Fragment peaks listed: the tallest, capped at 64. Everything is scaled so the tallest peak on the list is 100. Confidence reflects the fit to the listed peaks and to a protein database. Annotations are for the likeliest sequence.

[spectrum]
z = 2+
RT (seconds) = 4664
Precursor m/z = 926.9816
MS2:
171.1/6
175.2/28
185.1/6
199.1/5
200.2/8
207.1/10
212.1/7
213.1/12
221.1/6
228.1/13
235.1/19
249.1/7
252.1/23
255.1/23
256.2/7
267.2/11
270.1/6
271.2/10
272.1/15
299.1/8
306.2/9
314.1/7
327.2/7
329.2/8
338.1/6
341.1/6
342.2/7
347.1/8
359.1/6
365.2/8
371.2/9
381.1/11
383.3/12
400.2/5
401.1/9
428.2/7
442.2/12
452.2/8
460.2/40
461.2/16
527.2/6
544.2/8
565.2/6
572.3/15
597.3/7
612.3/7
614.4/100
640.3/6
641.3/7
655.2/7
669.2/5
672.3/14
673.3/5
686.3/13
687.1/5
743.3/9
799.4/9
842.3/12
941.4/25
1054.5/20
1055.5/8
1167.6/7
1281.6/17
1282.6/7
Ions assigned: 175.2 is y1; 272.1 is y2; 359.1 is y3; 460.2 is y4; 672.3 is y6; 743.3 is y7; 842.3 is y8; 941.4 is y9; 1054.5 is y10; 1167.6 is y11; 1281.6 is y12; 641.3 is y12^2; 235.1 is b2; 306.2 is b3; 572.3 is b5; 686.3 is b6; 799.4 is b7; 255.1 is y2-NH3; 341.1 is y3-H2O; 342.2 is y3-NH3; 442.2 is y4-H2O; 655.2 is y6-NH3; 669.2 is b6-NH3; 207.1 is a2; 544.2 is a5; 461.2 is y4+i; 673.3 is y6+i; 687.1 is b6+i; 1055.5 is y10+i; 1282.6 is y12+i
Top hit: YAAEHNIIVVAPDTSPR
Confidence: very high, 99%
Calculated monoisotopic mass: 1851.9479 Da
Precursor mass error: +0.4 ppm
Intensity explained: 51%
Neutral mass: 1851.949 Da
Order not fixed by the main ion series: Y1-A2, E4-H5, P12-D13

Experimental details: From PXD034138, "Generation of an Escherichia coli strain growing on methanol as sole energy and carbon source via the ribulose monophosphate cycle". Source species: Escherichia coli. The study compares the proteome of an ancestral methanol-dependent Escherichia coli strain (BW25113 ΔfrmA ΔtpiA expressing mdh, hps and phi) grown on methanol plus pyruvate with that of an evolved synthetic methylotroph grown on methanol alone. Five biological replicate cultures per strain were harvested at mid-exponential phase and analysed by label-free proteomics. The sample: material: cells. Proteolysis was carried out with trypsin. Measured on Orbitrap Fusion Lumos. Fragments were measured at unit resolution, so match them within 0.5 m/z.